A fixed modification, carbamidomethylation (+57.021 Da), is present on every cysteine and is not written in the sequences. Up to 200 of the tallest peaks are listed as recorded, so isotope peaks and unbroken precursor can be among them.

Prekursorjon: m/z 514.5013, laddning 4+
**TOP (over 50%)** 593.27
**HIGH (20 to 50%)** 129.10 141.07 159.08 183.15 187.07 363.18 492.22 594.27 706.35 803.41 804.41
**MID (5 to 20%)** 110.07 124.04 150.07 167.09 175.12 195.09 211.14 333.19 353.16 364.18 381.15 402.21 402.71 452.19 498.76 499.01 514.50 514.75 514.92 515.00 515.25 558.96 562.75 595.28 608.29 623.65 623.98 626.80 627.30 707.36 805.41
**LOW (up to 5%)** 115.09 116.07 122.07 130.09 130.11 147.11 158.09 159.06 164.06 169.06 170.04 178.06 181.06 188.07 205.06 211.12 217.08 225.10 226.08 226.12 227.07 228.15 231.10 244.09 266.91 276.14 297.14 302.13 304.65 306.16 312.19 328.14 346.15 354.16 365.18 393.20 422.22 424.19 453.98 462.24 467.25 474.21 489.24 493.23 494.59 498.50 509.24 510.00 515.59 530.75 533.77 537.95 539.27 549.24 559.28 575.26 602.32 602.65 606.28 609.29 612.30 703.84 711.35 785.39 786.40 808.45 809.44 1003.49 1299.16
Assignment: GEGHARPQSGM(ox)KPLTEGMR (99%)
Modifications: oxidation on M11
Chemical formula: C83H139N29O28S2
Calculated monoisotopic mass: 2053.9786 Da
Explained intensity: 80%
Source protein: Diphthine methyltransferase (DPH7, Q9BTV6)
Residues: 386-404
Organism: Homo sapiens
Measured neutral mass: 2053.976 Da
Order taken from the database: G1-E2, P7-G10
Marked peaks: 175.12 y1 | 306.16 y2 | 363.18 y3 | 492.22 y4 | 593.27 y5 | 297.14 y5²⁺ | 706.35 y6 | 803.41 y7 | 402.21 y7²⁺ | 558.96 y15³⁺ | 623.65 y17³⁺ | 187.07 b2 | 244.09 b3 | 381.15 b4 | 452.19 b5 | 608.29 b6 | 304.65 b6²⁺ | 489.24 b10²⁺ | 562.75 b11²⁺ | 626.80 b12²⁺ | 158.09 y1-NH3 | 346.15 y3-NH3 | 474.21 y4-H2O | 575.26 y5-H2O | 785.39 y7-H2O | 393.20 y7-H2O²⁺ | 559.28 y10-H2O²⁺ | 169.06 b2-H2O | 226.08 b3-H2O | 159.08 a2 | 353.16 a4 | 424.19 a5 | 498.50 precursor-CH4SO⁴⁺ | 510.00 precursor-H2O⁴⁺ | 514.50 precursor⁴⁺ | 167.09 internal GH-CO | 183.15 internal PL-CO | 195.09 internal GH | 205.06 internal GM(ox) | 211.14 internal PL | 226.12 internal PQ | 228.15 internal AR | 231.10 internal TE | 276.14 internal M(ox)K | 312.19 internal PLT | 422.22 internal GHAR | 110.07 immonium H | 188.07 b2 13C | 354.16 a4 13C | 364.18 y3 13C | 402.71 y7²⁺ 13C | 493.23 y4 13C | 498.76 precursor-CH4SO⁴⁺ 13C | 499.01 precursor-CH4SO⁴⁺ 13C2 | 514.75 precursor⁴⁺ 13C | 515.00 precursor⁴⁺ 13C2 | 515.25 precursor⁴⁺ 13C3 | 594.27 y5 13C | 595.28 y5 13C2 | 609.29 b6 13C | 623.98 y17³⁺ 13C | 627.30 b12²⁺ 13C | 707.36 y6 13C | 786.40 y7-H2O 13C | 804.41 y7 13C | 805.41 y7 13C2

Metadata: Species: Homo sapiens. Precursors were fragmented using HCD.